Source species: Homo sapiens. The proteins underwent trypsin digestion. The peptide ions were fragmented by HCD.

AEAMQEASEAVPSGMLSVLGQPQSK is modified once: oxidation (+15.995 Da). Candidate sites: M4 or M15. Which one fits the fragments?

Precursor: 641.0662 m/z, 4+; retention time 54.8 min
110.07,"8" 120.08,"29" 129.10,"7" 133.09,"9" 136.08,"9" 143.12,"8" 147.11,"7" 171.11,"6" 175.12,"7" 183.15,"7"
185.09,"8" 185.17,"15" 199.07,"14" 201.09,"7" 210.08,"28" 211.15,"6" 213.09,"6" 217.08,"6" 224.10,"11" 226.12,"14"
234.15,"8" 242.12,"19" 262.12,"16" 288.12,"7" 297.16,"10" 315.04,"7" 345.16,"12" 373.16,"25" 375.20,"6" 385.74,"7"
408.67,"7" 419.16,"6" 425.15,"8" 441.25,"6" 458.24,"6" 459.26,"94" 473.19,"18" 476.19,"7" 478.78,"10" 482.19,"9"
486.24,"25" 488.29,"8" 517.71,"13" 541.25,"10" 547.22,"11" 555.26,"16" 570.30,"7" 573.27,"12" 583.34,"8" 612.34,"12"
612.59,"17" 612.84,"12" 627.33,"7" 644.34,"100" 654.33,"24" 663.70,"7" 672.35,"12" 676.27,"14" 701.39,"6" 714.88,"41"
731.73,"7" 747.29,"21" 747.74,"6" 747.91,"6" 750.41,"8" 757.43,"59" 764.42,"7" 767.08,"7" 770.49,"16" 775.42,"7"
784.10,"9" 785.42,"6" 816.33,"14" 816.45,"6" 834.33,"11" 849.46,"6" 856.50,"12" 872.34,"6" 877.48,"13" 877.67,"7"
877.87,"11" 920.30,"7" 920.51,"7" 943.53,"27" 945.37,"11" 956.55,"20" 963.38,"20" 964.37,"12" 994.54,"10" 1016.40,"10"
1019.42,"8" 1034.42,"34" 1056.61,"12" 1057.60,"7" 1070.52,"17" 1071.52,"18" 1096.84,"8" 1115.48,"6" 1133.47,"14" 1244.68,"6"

Supporting ion data: y14++ at 714.88, b9+ at 963.38 and b10+ at 1034.42. Fit: M4, not M15. The modification is assigned to M4: AEAM[+15.9949]QEASEAVPSGMLSVLGQPQSK.

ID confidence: 99%
Matched peaks: 644.34 y6+, 459.26 y4+, 757.43 y7+, 714.88 y14++, 1034.42 b10+, 943.53 y9+, 486.24 PSGML internal, 373.16 PSGM internal, 963.38 b9+, 242.12 PSG internal, 199.07 SE-H2O internal, 676.27 b6+, 816.33 b8-H2O+, 226.12 QP internal, 856.50 y8+, 1056.61 y10+, 834.33 b8+, 945.37 b9-H2O+, 224.10 PSG-H2O internal, 547.22 b5+, 1016.40 b10-H2O+, 234.15 y2+, 185.09 PS internal, 143.12 AV-CO internal, 288.12 EAS internal, 201.09 b2+, 764.42 y15++, 147.11 y1+, 476.19 EAM[+15.9949]Q internal, 129.10 y1-H2O+, 570.30 y5-NH3+, 217.08 SE internal, 441.25 y4-H2O+, 1115.48 b11-H2O+, 171.11 AV internal, 1244.68 y12+, 419.16 b4+